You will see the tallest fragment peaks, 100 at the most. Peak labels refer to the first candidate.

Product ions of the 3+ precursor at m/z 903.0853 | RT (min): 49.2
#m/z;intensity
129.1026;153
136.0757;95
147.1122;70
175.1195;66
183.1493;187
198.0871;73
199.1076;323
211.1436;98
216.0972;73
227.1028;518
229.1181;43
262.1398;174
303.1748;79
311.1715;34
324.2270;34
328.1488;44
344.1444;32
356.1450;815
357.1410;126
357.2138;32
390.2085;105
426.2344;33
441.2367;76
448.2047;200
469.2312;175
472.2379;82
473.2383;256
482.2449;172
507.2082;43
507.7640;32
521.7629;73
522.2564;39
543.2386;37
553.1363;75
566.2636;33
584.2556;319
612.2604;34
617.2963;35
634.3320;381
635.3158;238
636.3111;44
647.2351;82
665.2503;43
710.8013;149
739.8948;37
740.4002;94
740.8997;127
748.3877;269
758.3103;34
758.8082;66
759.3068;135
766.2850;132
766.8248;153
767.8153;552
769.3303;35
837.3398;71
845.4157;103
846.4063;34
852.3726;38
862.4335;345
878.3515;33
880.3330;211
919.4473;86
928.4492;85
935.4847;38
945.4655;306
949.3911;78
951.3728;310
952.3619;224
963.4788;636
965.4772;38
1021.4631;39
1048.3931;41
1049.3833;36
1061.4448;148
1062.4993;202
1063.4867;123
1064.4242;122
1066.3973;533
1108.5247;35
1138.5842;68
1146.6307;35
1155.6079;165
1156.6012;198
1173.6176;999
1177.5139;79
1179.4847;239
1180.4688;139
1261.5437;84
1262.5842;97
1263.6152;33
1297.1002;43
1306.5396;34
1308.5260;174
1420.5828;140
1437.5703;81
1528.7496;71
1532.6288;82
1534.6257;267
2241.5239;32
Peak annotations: {"1173.6176": "b10", "356.1450": "internal PEE", "963.4788": "b8", "767.8153": "y14^2", "1066.3973": "y10", "227.1028": "internal PE", "862.4335": "b7", "199.1076": "internal TP", "584.2556": "internal PEEID", "951.3728": "y9", "945.4655": "b8-H2O", "748.3877": "b6", "1534.6257": "y14", "473.2383": "b8-H2O^2", "1179.4847": "y11", "635.3158": "b5", "880.3330": "y8", "448.2047": "y4", "1156.6012": "b10-NH3", "183.1493": "internal PL-CO", "1308.5260": "y12", "482.2449": "b8^2", "1155.6079": "b10-H2O", "759.3068": "y14-NH3^2", "845.4157": "b7-NH3", "211.1436": "internal PL", "136.0757": "Y immonium", "647.2351": "y6-H2O", "472.2379": "b4", "1437.5703": "y13", "216.0972": "internal NT", "521.7629": "b9-H2O^2", "198.0871": "internal NT-H2O", "1528.7496": "b13", "758.8082": "y14-H2O^2", "507.2082": "internal LDDY", "229.1181": "internal LD", "665.2503": "y6", "1048.3931": "y10-H2O", "522.2564": "b9-NH3^2", "935.4847": "a8", "1049.3833": "y10-NH3", "617.2963": "b5-H2O", "426.2344": "internal LNTP", "344.1444": "internal LDD", "357.2138": "b3"}
Proposed sequence: KLDDYLNTPLPEEIDANTC(cam)GEDKG (confident, 99%)
Elemental formula: C114H179N29O45S
Calculated monoisotopic mass: 2706.2331 Da
Matched intensity: 67%

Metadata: Origin (species): Homo sapiens. Fragmented by HCD.